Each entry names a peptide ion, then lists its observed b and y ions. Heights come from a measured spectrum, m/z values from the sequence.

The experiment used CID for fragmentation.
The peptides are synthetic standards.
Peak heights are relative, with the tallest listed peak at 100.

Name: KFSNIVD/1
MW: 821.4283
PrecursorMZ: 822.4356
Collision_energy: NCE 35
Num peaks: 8
276.1707 3 b2
346.1973 1 y3
363.2027 5 b3
460.2402 11 y4
477.2456 4 b4
590.3297 49 b5
689.3981 100 b6
694.3406 3 y6

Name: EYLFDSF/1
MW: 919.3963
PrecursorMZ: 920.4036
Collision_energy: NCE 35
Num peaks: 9
293.1132 10 b2
368.1452 4 y3
406.1973 28 b3
515.2136 46 y4
553.2657 30 b4
628.2977 57 y5
668.2926 57 b5
755.3246 100 b6
791.3610 1 y6

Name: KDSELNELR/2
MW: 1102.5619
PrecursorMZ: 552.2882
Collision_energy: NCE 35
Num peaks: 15
175.1190 5 y1
244.1292 8 b2
288.2030 59 y2
331.1612 1 b3
417.2456 6 y3
460.2038 3 b4
531.2885 23 y4
573.2878 4 b5
644.3726 32 y5
687.3308 1 b6
773.4152 12 y6
816.3734 36 b7
860.4472 65 y7
929.4575 7 b8
975.4742 100 y8

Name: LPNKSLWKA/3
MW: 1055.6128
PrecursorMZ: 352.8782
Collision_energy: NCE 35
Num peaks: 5
327.2027 2 b6²⁺
404.2292 3 y3
423.7452 7 y7²⁺
453.2820 1 b4
472.2716 100 y8²⁺

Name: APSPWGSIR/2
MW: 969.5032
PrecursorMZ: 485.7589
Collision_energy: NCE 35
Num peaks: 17
169.0972 13 b2
175.1190 3 y1
256.1292 25 b3
288.2030 1 y2
309.6715 8 y5²⁺
353.1819 6 b4
358.1979 66 y6²⁺
375.2350 4 y3
401.7140 93 y7²⁺
432.2565 32 y4
450.2403 76 y8²⁺
539.2612 3 b5
618.3358 20 y5
715.3886 100 y6
796.3988 1 b8
802.4206 59 y7
899.4734 1 y8

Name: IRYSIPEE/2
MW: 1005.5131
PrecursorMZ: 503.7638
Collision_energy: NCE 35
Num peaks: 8
270.1924 22 b2
317.1896 11 b5²⁺
374.1558 22 y3
433.2558 11 b3
447.2218 11 y7²⁺
487.2399 83 y4
520.2878 100 b4
737.3352 22 y6

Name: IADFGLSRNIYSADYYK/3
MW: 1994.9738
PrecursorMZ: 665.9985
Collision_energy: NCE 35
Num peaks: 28
300.1554 5 b3
430.7349 6 b8²⁺
447.2238 3 b4
455.2031 5 y7²⁺
473.2395 5 y3
487.7563 13 b9²⁺
504.2453 2 b5
544.2984 22 b10²⁺
588.2664 4 y4
617.3293 8 b6
625.8300 9 b11²⁺
646.8171 7 y10²⁺
659.3035 5 y5
690.3331 17 y11²⁺
704.3614 2 b7
746.3356 31 y6
762.3781 2 b14²⁺
775.3859 39 y13²⁺
843.9097 1 b15²⁺
848.9201 24 y14²⁺
860.4625 2 b8
906.4336 100 y15²⁺
909.3989 52 y7
941.9521 24 y16²⁺
974.5054 10 b9
1022.4829 2 y8
1087.5895 5 b10
1136.5259 3 y9

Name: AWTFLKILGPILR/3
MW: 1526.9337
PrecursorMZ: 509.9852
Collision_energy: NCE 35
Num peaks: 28
175.1190 1 y1
249.6736 18 y4²⁺
258.1237 22 b2
278.1843 12 y5²⁺
288.2030 3 y2
334.7263 7 y6²⁺
359.1714 8 b3
374.2130 3 b6²⁺
391.2683 5 y7²⁺
401.2871 4 y3
430.7551 6 b7²⁺
455.3158 4 y8²⁺
487.2971 15 b8²⁺
498.3398 29 y4
511.8579 5 y9²⁺
515.8079 1 b9²⁺
555.3613 49 y5
585.3921 36 y10²⁺
619.3239 3 b5
620.8763 2 b11²⁺
635.9159 100 y11²⁺
668.4454 8 y6
677.4183 2 b12²⁺
747.4188 2 b6
781.5294 3 y7
860.5029 8 b7
973.5870 3 b8
1030.6084 3 b9